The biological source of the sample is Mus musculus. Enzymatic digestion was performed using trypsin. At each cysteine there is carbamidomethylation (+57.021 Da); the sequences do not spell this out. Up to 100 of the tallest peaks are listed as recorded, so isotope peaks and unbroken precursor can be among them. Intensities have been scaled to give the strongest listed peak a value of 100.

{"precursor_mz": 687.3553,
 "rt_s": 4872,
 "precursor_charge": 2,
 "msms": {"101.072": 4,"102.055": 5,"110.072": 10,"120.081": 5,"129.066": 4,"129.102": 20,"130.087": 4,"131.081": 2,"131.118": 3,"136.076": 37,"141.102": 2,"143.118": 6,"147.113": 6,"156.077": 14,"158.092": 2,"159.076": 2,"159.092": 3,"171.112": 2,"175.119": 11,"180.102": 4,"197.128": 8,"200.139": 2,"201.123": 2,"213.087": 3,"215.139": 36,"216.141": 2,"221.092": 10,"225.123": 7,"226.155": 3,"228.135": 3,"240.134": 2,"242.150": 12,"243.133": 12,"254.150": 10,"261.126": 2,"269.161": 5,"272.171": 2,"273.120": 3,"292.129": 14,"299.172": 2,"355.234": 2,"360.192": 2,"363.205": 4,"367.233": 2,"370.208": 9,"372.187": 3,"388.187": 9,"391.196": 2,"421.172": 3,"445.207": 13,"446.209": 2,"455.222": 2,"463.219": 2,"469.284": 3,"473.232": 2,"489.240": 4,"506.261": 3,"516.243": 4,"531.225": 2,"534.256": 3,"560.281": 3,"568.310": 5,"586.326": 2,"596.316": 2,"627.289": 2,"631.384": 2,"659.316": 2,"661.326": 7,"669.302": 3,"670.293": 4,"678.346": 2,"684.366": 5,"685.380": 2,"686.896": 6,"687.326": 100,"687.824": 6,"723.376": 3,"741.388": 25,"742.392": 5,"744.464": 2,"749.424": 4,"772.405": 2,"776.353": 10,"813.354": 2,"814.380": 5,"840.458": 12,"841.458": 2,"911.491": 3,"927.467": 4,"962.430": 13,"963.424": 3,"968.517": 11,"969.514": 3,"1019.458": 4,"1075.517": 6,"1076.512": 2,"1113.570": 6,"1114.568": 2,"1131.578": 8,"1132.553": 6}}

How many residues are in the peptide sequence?
The peptide is 13 residues long.

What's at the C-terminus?
That is histidine (H).

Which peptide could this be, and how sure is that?
EIYGAVGSQVTLH - almost certain

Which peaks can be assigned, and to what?
immonium Q: 101.072
a1: 102.055
immonium H: 110.072
internal-GA: 129.066
immonium Y: 136.076
internal-AV-28: 143.118
y1: 156.077
internal-AV: 171.112
internal-QV-28: 200.139
internal-VT: 201.123
a2: 215.139
a2 iso1: 216.141
internal-YG: 221.092
b2-18: 225.123
internal-QV: 228.135
b2: 243.133
y2: 269.161
internal-GSQ: 273.120
internal-YGA: 292.129
y3: 370.208
internal-VGSQ: 372.187
b3-18: 388.187
internal-YGAV: 391.196
b4-18: 445.207
b4-18 iso1: 446.209
b4: 463.219
a5: 506.261
b5-18: 516.243
b5: 534.256
precursor-18^2: 678.346
y6: 684.366
y7-18: 723.376
y7: 741.388
y7 iso1: 742.392
y8: 840.458
y8 iso1: 841.458
y9: 911.491
y10: 968.517
y10 iso1: 969.514
y11-18: 1113.570
y11-18 iso1: 1114.568
y11: 1131.578

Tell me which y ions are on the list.
y1, y2, y3, y6, y7, y8, y9, y10 and y11.